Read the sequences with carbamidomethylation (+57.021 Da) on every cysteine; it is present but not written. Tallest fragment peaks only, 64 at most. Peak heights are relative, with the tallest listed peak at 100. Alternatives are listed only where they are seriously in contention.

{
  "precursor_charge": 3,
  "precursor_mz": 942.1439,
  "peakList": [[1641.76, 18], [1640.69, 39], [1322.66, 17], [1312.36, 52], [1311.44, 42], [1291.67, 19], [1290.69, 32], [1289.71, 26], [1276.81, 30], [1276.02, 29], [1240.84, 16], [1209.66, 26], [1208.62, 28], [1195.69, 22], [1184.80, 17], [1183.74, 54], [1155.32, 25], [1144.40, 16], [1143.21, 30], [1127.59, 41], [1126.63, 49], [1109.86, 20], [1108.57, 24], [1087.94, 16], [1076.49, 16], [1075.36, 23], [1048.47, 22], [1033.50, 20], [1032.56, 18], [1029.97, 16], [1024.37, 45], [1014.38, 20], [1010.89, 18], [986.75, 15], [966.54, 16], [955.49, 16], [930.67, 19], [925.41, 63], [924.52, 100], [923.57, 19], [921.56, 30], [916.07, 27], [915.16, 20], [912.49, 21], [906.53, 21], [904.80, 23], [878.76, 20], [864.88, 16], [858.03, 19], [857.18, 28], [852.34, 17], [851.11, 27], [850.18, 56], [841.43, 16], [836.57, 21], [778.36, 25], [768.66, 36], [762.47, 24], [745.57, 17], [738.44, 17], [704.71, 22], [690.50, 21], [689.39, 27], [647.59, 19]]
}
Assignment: AVAAFPLTHSLWLQYGQYMETAAAGK, probability 90%
Calculated mass: 2823.4054 Da
Intensity explained: 39%
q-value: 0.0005
Organism: Chlamydomonas reinhardtii
Measured neutral mass: 2823.410 Da
Order not shown by the fragments: A1-L13, Q17-Y18, E20-A23, G25-K26
Explained peaks:
647.59 y7
778.36 y8
1126.63 y11
1289.71 y12
704.71 b13²⁺
768.66 b14²⁺
850.18 b15²⁺
878.76 b16²⁺
1024.37 b18²⁺
1276.02 b23²⁺
1311.44 b24²⁺
923.57 y9-H2O
924.52 y9-NH3
1276.81 b12-H2O
1195.69 b21-H2O²⁺
1108.57 b11 or y11-H2O
925.41 y9-NH3+i
1127.59 y11+i

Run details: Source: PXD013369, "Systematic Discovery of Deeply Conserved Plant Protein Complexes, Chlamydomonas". Derived from Chlamydomonas reinhardtii. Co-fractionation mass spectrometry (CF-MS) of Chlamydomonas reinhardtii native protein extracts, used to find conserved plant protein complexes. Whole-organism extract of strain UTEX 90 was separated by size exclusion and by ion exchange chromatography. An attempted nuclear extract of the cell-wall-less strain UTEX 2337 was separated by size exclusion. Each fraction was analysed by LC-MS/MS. Experimental condition: run type: fraction series; strain: UTEX 2337 (cell wall-less); material: whole cells; extract: nuclear extract (CelLytic PN kit); method: size exclusion fractionation (BioSep-SEC-s4000), Orbitrap Fusion; fraction: 27. Digestion: trypsin. Fragment tolerance: 0.5 m/z.